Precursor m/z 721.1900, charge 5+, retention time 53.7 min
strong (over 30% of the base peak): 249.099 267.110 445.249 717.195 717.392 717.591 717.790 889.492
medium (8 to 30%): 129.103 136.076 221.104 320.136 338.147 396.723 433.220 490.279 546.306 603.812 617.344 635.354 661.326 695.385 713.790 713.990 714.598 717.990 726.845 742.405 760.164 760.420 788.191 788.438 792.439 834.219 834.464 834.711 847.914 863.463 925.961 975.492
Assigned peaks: [(267.11, "b2 +EH"), (338.15, "b3 +A"), (635.35, "b6 +LLA"), (760.42, "y6-H2O"), (249.10, "b2-H2O"), (320.14, "b3-H2O"), (433.22, "b4-H2O"), (546.31, "b5-H2O"), (617.34, "b6-H2O"), (717.59, "precursor-H2O^5"), (717.79, "precursor-NH3^5"), (136.08, "immonium Y"), (717.99, "precursor-NH3^5 M+1")]
Candidate peptides:
1. EHALLAYTLGVKQLIVGVNKM(ox)DSTEPPYSQKR - tentative, 60%

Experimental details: Source species: Homo sapiens. Cleavage enzyme: trypsin. The fragments were produced by HCD.